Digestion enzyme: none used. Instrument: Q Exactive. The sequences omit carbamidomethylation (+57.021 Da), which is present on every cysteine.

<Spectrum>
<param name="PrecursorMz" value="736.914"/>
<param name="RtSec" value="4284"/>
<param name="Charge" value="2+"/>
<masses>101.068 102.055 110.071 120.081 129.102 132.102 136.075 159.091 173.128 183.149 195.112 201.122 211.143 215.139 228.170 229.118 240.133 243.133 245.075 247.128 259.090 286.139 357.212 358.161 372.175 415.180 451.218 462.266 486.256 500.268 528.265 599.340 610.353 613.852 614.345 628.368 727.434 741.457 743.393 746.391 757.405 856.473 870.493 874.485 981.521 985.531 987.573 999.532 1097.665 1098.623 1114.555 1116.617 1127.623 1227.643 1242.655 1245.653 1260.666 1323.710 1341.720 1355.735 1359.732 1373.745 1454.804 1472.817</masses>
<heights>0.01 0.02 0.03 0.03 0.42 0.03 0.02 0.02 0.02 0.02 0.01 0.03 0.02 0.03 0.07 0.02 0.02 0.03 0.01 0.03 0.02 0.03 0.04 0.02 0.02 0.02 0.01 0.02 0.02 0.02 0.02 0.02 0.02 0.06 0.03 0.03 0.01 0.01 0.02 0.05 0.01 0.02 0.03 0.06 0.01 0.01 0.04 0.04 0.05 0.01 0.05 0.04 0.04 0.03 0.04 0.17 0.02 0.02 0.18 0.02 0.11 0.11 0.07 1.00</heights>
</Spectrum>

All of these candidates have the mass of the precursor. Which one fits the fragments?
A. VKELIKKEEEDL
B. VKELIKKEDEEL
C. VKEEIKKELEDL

VKEEIKKELEDL, option C. Ion types: b and y; matched: 10 for A, 7 for B and 16 for C.

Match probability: 99%
Peak identities:
- imm. E, 102.06
- y1, 132.10
- b2-NH3, 211.14
- b2, 228.17
- y2-H2O, 229.12
- y2, 247.13
- b3, 357.21
- y3-H2O, 358.16
- internal EEI, 372.18
- b4, 486.26
- internal KEEI, 500.27
- b5, 599.34
- b10++, 613.85
- b6, 727.43
- y6, 746.39
- y7-H2O, 856.47
- y7, 874.49
- y8, 987.57
- b9, 1097.67
- y9, 1116.62
- y10-H2O, 1227.64
- y10, 1245.65
- b11-H2O, 1323.71
- b11, 1341.72
- y11-H2O, 1355.74
- y11, 1373.75
- prec, 1472.82